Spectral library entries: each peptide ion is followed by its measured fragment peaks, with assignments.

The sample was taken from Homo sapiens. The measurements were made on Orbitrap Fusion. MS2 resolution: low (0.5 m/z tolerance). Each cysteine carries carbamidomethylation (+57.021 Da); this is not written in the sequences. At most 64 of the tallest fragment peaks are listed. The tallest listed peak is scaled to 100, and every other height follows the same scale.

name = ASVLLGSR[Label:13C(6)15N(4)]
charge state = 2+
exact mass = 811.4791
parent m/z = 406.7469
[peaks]
113.07;6 | 114.12;2 | 120.09;9 | 122.12;7 | 131.10;19 (a(2)) | 137.10;2
140.15;2 | 141.08;7 (b(2)-H2O) | 145.10;3 | 157.06;3 | 159.09;34 (b(2)) | 160.07;3
167.07;18 (y(1)-H2O) | 169.13;2 | 171.15;3 | 184.15;3 | 185.15;49 (y(1)) | 186.21;3
187.14;10 | 195.12;3 | 199.17;13 | 209.14;5 | 212.12;3 | 213.14;12
227.15;8 | 230.14;2 (a(3)) | 236.08;3 | 240.12;45 (b(3)-H2O) | 241.15;7 | 254.11;15 (y(2)-H2O)
258.11;11 (b(3)) | 264.15;4 | 272.12;5 (y(2)) | 282.22;2 | 284.15;4 | 293.15;8
294.13;3 | 300.14;5 | 310.17;3 | 311.13;25 (y(3)-H2O) | 312.20;2 | 326.20;2
328.19;3 | 329.20;55 (y(3)) | 330.10;4 | 343.20;3 (a(4)) | 353.13;2 (b(4)-H2O) | 371.21;3 (b(4))
394.20;2 | 424.23;17 (y(4)-H2O) | 425.21;3 | 441.22;6 | 442.25;95 (y(4)) | 443.16;14 (y(4)+i)
519.30;3 | 520.27;4 | 537.31;9 (y(5)-H2O) | 538.31;2 | 554.27;5 | 555.33;100 (y(5))
556.30;21 (y(5)+i) | 654.37;25 (y(6)) | 655.37;7 (y(6)+i) | 741.45;8 (y(7))
Reliability: secure, 99%

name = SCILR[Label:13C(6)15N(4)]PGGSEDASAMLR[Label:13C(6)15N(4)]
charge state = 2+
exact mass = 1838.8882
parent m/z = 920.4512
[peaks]
167.03;8 (y(1)-H2O) | 175.07;8 | 185.06;37 (y(1)) | 226.04;10 | 243.08;8 | 244.06;20
248.01;17 (b(2)) | 270.06;15 | 272.14;32 | 280.07;11 (y(2)-H2O) | 298.14;8 (y(2)) | 323.06;8
340.09;24 | 341.15;13 | 358.07;27 | 361.08;22 (b(3)) | 379.13;8 | 388.17;8
391.13;7 | 411.25;9 (y(3)-H2O) | 425.16;16 | 471.27;9 | 500.35;12 (y(4)) | 540.21;8
607.20;14 | 611.36;7 | 627.39;10 (b(12)^2) | 630.12;8 | 640.33;26 (b(5)) | 641.32;9 (b(5)+i)
657.43;11 | 658.36;45 (y(6)) | 659.31;15 (y(6)+i) | 726.39;47 | 773.34;10 (y(7)) | 796.58;10
797.39;36 (y(15)^2) | 798.19;10 | 870.67;10 | 874.64;14 | 875.45;15 | 898.19;14
902.37;12 (y(8)) | 903.41;8 (y(8)+i) | 905.58;11 | 911.54;38 (p-H2O^2) | 912.65;8 | 926.40;47
1025.50;33 | 1067.53;14 (b(10)) | 1154.56;28 | 1182.46;51 (b(11)) | 1183.45;25 | 1200.47;63 (y(12))
1201.50;27 (y(12)+i) | 1283.53;33 | 1295.51;10 | 1348.57;7 (y(13)-H2O) | 1370.59;100 | 1371.62;11
1411.56;11 (b(14)) | 1412.53;9 (b(14)+i) | 1483.62;9 | 1627.64;10
Reliability: secure, 99%

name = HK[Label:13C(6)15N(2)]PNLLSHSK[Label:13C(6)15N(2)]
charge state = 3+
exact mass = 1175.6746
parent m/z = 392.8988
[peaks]
110.09;100 (imm H) | 111.11;8 | 115.09;4 | 136.09;5 | 137.12;43 (y(1)-H2O) | 148.99;69
149.99;38 | 155.09;10 (y(1)) | 155.98;5 | 167.01;10 | 168.03;7 | 179.08;4
197.08;9 | 207.11;7 | 208.05;7 | 212.12;15 | 220.64;12 | 223.10;4
224.22;6 | 225.12;48 (y(2)-NH3) | 226.10;8 | 229.10;9 | 234.64;11 | 242.17;21 (y(2))
243.23;6 | 256.10;11 | 274.15;21 (b(2)) | 276.96;39 | 277.74;12 | 280.12;5
285.73;53 | 290.92;27 | 291.68;7 | 297.25;4 | 299.47;4 | 303.21;6
311.30;4 | 312.24;12 | 319.98;14 | 325.18;16 | 326.29;5 | 330.10;4
331.36;5 | 333.78;9 | 338.13;7 | 342.29;21 | 343.22;9 | 347.93;5
361.16;9 (y(3)-H2O) | 371.24;9 (b(3)) | 379.24;20 (y(3)) | 387.07;5 | 413.19;4 | 425.29;5
448.28;7 (y(4)-H2O) | 466.25;23 (y(4)) | 467.30;8 | 468.25;10 (b(8)^2 or b(4)-NH3) | 485.19;6 (b(4)) | 553.30;6
561.26;5 | 579.36;13 (y(5)) | 581.36;5 | 598.39;4 (b(5))
Reliability: secure, 99%

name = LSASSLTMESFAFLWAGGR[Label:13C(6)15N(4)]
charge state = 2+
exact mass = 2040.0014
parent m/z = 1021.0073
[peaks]
159.08;28 (imm W) | 183.10;35 (b(2)-H2O) | 185.10;40 (y(1)) | 187.13;29 | 199.08;30 | 201.09;32 (b(2))
212.20;30 | 215.05;26 | 227.07;23 | 242.11;45 (y(2)) | 243.15;24 | 270.20;24
284.18;26 | 299.10;28 (y(3)) | 300.16;24 | 314.17;37 | 315.14;25 | 341.23;28 (b(4)-H2O)
370.24;52 (y(4)) | 371.18;25 | 400.19;26 | 428.25;29 (b(5)-H2O) | 429.22;27 | 530.57;23
556.29;39 (y(5)) | 622.47;25 | 624.34;25 | 641.16;24 | 642.42;25 (b(7)-H2O) | 669.42;30 (y(6))
684.28;38 | 732.95;24 (y(13)-H2O^2) | 816.48;34 (y(7)) | 820.40;24 | 832.40;25 | 887.48;41 (y(8))
933.54;27 | 941.40;27 | 1012.42;23 | 1034.52;35 (y(9)) | 1035.59;30 | 1041.42;26
1060.49;24 | 1067.58;26 | 1121.55;63 (y(10)) | 1122.57;47 (y(10)+i) | 1130.42;24 | 1131.40;33
1243.51;40 | 1250.56;69 (y(11)) | 1251.54;58 (y(11)+i) | 1274.63;30 | 1315.67;26 | 1365.59;34
1366.58;36 | 1381.61;67 (y(12)) | 1382.62;66 (y(12)+i) | 1383.64;28 | 1464.79;33 | 1465.66;24
1482.64;86 (y(13)) | 1483.62;100 | 1484.62;40 | 1485.64;24
Reliability: secure, 99%